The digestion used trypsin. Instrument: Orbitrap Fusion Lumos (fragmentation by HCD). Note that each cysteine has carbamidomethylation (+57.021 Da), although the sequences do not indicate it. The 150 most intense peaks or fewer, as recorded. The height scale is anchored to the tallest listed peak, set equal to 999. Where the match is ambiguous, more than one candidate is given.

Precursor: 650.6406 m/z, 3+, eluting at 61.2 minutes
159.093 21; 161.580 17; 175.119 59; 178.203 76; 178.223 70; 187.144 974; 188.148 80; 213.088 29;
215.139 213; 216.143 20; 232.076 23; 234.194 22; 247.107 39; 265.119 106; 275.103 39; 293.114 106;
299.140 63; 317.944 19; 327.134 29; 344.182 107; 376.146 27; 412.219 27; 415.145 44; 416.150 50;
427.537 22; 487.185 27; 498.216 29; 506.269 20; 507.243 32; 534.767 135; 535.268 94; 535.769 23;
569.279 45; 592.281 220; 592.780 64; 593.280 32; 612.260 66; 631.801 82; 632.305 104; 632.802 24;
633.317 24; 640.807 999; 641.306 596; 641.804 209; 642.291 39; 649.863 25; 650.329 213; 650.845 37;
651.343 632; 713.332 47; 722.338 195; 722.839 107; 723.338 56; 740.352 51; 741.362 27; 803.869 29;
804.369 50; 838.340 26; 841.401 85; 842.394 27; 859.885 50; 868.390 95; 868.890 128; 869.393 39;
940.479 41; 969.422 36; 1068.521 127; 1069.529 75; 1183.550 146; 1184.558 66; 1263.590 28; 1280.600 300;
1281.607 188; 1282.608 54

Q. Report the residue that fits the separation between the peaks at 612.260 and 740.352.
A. A gap of 128.092 fits lysine (K), residue mass 128.095.

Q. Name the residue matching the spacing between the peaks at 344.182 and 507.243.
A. Spacing 163.061 -> tyrosine (Y), residue mass 163.063.

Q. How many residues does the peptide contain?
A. 16 amino acid residues.

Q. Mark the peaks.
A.
ion	m/z
y1	175.12
y3	498.22
y4	612.26
y5	740.35
y6	841.40
y9	1068.52
y9^2	534.77
y10	1183.55
y10^2	592.28
y11	1280.60
y11^2	640.81
y12^2	722.34
y13^2	803.87
y14^2	868.39
b2	215.14
b3	344.18
b4	507.24
y11-17	1263.59
y11-18^2	631.80
y12-18^2	713.33
y14-17^2	859.89
a2	187.14
int. PN(deam)	213.09
int. EY-28	265.12
int. EY-18	275.10
int. EY	293.11
int. YY-28	299.14
int. YY	327.13
a2 13C	188.15
b2 13C	216.14
y9^2 13C	535.27
y9^2 13C2	535.77
y10^2 13C	592.78
y10^2 13C2	593.28
y11-18^2 13C	632.31
y11-18^2 13C2	632.80
y11^2 13C	641.31
y11^2 13C2	641.80
y12^2 13C	722.84
y12^2 13C2	723.34
y5 13C	741.36
y13^2 13C	804.37
y14^2 13C	868.89
y14^2 13C2	869.39
y9 13C	1069.53
y10 13C	1184.56
y11 13C	1281.61
y11 13C2	1282.61

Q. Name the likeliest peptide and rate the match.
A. TIEYYPN(deam)GGLTKNYCR
ID confidence: 99%

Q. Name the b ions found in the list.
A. b2, b3 and b4.

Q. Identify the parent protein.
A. Apolipoprotein(a) (LPA, P14417), residues 761 to 776; number of other genes with the same peptide: 1.

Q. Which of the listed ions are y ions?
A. y1, y3, y4, y5, y6, y9, y10, y11, y12, y13 and y14.